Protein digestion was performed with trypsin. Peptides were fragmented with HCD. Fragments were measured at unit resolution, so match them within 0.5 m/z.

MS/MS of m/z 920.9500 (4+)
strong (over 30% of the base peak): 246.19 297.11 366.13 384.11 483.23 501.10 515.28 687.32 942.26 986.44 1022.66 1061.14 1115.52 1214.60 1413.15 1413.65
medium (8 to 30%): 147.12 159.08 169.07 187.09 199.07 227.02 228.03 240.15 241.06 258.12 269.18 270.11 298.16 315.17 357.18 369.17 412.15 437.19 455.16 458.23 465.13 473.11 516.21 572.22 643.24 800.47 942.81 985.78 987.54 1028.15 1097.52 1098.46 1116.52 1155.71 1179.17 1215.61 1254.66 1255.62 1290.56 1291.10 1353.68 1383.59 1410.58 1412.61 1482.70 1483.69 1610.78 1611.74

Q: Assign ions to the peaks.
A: 515.28 (y5) | 1115.52 (y11) | 986.44 (y10) | 942.26 (b18^2 or y26^3) | 1214.60 (y12) | 1413.15 (y26^2) | 687.32 (y7) | 246.19 (y2) | 297.11 (b4-18) | 1061.14 (y29^3) | 483.23 (b6-18) | 501.10 (b6) | 384.11 (b5-18) | 1028.15 (y28^3) | 258.12 (y5^2) | 1116.52 (y11 isotope) | 1098.46 (y11-17) | 987.54 (y10 isotope) | 159.08 (a2) | 169.07 (b2-18) | 1215.61 (y12 isotope) | 458.23 (y4) | 516.21 (y5 isotope) | 800.47 (y8) | 1291.10 (y24-17^2 or y24-18^2) | 147.12 (y1) | 187.09 (b2) | 1097.52 (y11-18 or y20-18^2) | 315.17 (b4)

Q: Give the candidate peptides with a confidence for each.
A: EGGASVVQEPELEGSRQELDVEKVEGELGDGPDVK, very high, 99%

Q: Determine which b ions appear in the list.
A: b2, b4 and b6.

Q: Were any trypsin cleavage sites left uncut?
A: 2, located after R16 and K23.

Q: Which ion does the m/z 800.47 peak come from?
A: m/z 800.47, ion y8, the last 8 residues (LGDGPDVK), charge 1+.

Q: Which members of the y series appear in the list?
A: y1, y2, y4, y5, y7, y8, y10, y11, y12, y26, y28 and y29.